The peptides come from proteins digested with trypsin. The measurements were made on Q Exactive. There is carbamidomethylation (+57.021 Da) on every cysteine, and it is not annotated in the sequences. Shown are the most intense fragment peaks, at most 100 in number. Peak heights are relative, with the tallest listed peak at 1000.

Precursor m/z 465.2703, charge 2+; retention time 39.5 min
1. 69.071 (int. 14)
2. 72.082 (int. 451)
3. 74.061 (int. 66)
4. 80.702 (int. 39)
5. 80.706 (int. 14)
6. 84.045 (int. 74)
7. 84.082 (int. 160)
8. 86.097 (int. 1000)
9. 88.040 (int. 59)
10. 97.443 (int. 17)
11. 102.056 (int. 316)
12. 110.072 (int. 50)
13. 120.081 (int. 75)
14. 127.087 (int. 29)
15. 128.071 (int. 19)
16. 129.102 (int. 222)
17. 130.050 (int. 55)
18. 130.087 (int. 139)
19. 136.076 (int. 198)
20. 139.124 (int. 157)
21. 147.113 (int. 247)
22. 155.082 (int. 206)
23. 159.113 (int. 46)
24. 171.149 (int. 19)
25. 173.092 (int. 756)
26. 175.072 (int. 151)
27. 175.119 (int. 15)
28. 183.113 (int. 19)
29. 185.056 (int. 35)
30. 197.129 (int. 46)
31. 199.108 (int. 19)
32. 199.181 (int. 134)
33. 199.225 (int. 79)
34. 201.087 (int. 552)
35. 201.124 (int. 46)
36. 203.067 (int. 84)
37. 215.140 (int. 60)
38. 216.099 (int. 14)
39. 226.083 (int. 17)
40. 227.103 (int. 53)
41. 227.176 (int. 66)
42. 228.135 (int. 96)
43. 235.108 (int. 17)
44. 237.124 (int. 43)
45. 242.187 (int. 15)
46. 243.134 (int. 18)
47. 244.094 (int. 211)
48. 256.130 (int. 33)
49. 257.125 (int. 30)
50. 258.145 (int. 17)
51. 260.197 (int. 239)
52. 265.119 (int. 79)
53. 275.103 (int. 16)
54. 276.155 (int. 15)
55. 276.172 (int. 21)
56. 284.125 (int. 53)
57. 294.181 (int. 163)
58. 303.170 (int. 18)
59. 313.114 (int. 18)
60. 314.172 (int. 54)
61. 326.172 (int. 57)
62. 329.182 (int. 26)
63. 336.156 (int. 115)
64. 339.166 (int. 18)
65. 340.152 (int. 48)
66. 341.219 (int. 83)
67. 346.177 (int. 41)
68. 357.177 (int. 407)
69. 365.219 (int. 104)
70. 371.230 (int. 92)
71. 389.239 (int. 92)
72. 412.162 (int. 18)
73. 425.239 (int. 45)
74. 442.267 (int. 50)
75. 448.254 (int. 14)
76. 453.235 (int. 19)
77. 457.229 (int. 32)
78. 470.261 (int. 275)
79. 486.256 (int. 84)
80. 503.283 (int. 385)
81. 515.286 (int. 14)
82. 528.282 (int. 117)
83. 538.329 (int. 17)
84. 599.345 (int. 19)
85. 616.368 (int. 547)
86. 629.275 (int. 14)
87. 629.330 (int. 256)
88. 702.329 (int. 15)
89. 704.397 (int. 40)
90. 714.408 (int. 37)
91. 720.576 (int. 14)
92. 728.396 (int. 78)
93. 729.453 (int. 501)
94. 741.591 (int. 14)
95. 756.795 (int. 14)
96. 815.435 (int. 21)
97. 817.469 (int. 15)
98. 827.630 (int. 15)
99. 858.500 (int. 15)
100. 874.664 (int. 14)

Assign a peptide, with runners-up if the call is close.
AEILNEIK (confidence 0.99)

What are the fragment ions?
E-H2O immonium 84.045
K-NH3 immonium 84.082
L/I immonium 86.097
E immonium 102.056
y1-H2O 129.102
y1-NH3 130.087
y1 147.113
a2 173.092
internal IL-CO 199.181
b2 201.087
internal EI-CO 215.140
internal NE-CO 216.099
internal NE-H2O 226.083
internal IL 227.176
internal LN 228.135
y2-H2O 242.187
internal EI 243.134
internal NE 244.094
y2 260.197
b3 314.172
internal LNE-H2O 339.166
internal ILN 341.219
internal LNE 357.177
y3-H2O 371.230
y3 389.239
internal EILN 470.261
y4-NH3 486.256
y4 503.283
y5-NH3 599.345
y5 616.368
y6 729.453
y7 858.500
Looks chimeric with: DSVTYAFK [z=2] - b2 203.067, y2 294.181, y3 365.219, y4 528.282, y5 629.330, y6 728.396, y7 815.435